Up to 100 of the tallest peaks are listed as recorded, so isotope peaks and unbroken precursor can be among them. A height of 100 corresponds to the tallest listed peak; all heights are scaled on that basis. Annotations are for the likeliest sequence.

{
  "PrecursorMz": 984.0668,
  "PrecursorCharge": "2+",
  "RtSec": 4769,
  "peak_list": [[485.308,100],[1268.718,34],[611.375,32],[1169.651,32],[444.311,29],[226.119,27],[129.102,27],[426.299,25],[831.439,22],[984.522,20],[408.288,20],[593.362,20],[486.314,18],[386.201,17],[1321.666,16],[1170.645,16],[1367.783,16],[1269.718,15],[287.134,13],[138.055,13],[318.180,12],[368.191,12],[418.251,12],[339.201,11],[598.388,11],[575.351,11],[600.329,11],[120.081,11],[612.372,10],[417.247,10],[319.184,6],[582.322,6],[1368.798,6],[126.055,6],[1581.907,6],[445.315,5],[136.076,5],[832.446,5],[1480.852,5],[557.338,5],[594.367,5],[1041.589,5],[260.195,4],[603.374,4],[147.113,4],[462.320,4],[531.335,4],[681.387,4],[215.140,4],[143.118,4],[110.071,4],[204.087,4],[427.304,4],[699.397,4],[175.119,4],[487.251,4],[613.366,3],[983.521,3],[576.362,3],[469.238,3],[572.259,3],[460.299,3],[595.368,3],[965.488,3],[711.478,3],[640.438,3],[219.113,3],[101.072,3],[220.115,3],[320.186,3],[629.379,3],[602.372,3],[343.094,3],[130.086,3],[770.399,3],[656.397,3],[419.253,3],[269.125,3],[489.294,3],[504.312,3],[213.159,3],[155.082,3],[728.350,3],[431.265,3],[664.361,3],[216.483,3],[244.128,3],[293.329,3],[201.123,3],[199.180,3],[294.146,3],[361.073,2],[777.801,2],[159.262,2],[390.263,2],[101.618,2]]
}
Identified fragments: 147.113 is y1 +K | 260.195 is y2 +L | 485.308 is y4 +PQ | 598.388 is y5 +I | 711.478 is y6 +I | 1041.589 is y9 +SQD | 1169.651 is y11 +GA | 1268.718 is y12 +V | 1367.783 is y13 +V | 1480.852 is y14 +L | 1581.907 is y15 +T | 287.134 is b2 +[+43.0058]-DK | 386.201 is b3 +V | 487.251 is b4 +T | 600.329 is b5 +L | 699.397 is b6 +V | 129.102 is y1-H2O | 130.086 is y1-NH3 | 269.125 is b2-H2O | 368.191 is b3-H2O | 469.238 is b4-H2O | 582.322 is b5-H2O | 681.387 is b6-H2O | 201.123 is internal VT | 213.159 is internal LV | 215.140 is internal TL | 226.119 is internal PQ | 339.201 is internal IPQ | 101.072 is imm. Q | 486.314 is y4 isotope | 1170.645 is y11 isotope | 1269.718 is y12 isotope | 1368.798 is y13 isotope
Peptide call: [+43.0058]-DKVTLVVGASQDIIPQLK (95%)
Modifications: carbamylation on the N-terminus
Calculated monoisotopic mass: 1966.1099 Da
Precursor error: +4.7 ppm
Matched intensity: 50%
Source protein: Catechol O-methyltransferase (COMT, P21964)
Measured neutral mass: 1966.119 Da
Order not fixed by the main ion series: D1-K2, G8-A9, S10-D12, P15-Q16

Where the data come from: The sample originates from Homo sapiens. The proteins underwent trypsin digestion. Spectra were acquired by HCD fragmentation.